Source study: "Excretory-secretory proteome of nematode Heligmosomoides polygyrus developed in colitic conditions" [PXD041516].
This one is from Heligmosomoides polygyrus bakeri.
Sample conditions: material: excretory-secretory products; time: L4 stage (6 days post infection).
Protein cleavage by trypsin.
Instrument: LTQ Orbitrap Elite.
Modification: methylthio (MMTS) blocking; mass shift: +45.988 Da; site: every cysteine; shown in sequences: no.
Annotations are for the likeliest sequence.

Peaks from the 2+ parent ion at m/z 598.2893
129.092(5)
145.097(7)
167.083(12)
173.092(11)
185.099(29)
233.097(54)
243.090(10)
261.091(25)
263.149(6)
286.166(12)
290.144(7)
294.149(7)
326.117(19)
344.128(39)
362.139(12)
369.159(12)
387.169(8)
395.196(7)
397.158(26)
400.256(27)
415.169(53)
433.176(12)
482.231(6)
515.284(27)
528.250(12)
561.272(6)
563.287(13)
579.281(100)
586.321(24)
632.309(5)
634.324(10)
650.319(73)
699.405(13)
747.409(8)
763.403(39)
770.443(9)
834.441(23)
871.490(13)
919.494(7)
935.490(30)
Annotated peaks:
145.097 → internal TA-CO
173.092 → internal TA
233.097 → a2
261.091 → b2
290.144 → y5^2+
294.149 → y2
344.128 → b3-H2O
362.139 → b3
395.196 → y3
415.169 → b4-H2O
433.176 → b4
482.231 → y4
515.284 → y5-CH4SO
528.250 → b5-H2O
561.272 → y5-H2O
579.281 → y5
586.321 → y6-CH4SO
632.309 → y6-H2O
650.319 → y6
699.405 → y7-CH4SO
763.403 → y7
770.443 → y8-CH4SO
834.441 → y8
871.490 → y9-CH4SO
935.490 → y9
Peptide call: EMTALAPSTM[+15.9949]K [confident, 99%]
Cleavages seen: 8 of 10; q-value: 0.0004; Order taken from the database: E1-M2, M10-K11